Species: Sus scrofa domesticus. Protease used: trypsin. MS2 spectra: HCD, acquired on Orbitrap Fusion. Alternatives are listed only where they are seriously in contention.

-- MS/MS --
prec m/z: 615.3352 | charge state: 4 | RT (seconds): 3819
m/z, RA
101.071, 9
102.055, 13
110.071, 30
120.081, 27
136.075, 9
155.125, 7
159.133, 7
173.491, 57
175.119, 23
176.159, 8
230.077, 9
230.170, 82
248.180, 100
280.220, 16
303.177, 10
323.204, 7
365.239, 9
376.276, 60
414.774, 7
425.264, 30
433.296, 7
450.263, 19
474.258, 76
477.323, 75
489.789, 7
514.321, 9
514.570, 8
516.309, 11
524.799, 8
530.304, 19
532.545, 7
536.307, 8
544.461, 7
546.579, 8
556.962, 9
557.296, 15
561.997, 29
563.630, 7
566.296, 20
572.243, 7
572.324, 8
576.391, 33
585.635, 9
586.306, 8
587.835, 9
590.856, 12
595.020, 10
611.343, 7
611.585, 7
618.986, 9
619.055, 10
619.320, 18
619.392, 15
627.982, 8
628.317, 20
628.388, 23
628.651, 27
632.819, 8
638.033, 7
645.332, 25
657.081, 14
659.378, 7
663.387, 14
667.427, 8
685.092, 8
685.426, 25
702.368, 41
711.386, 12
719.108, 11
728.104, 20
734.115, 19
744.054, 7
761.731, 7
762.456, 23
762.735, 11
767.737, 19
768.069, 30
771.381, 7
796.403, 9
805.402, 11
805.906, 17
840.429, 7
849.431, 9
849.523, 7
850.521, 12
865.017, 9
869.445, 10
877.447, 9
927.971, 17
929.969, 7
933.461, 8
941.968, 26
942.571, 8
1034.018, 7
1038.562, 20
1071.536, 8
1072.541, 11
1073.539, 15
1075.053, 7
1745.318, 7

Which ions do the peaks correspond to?
376.276 y(1)+, 477.323 y(2)+, 576.391 y(3)+, 762.456 y(5)+, 1038.562 y(7)+, 805.402 y(12)++, 849.523 b(3)+, 425.264 b(3)++, 489.789 b(4)++, 474.258 b(8)+++, 566.296 b(10)+++, 877.447 b(11)++, 941.968 b(12)++, 628.317 b(12)+++, 796.403 y(12)-H2O++, 587.835 b(6)-NH3++, 702.368 b(8)-NH3++, 840.429 b(10)-NH3++, 933.461 b(12)-NH3++, 102.055 imm E, 120.081 imm F, 230.170 tag ion, 628.651 b(12)+++ 13C, 805.906 y(12)++ 13C

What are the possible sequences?
1) [TMT6plex]-K[TMT6plex]FDEGRNDFEGEVTK[TMT6plex], 0.99

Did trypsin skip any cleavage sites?
Missed cleavage count: 2; located after K1 and R6.

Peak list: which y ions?
y1, y2, y3, y5, y7 and y12.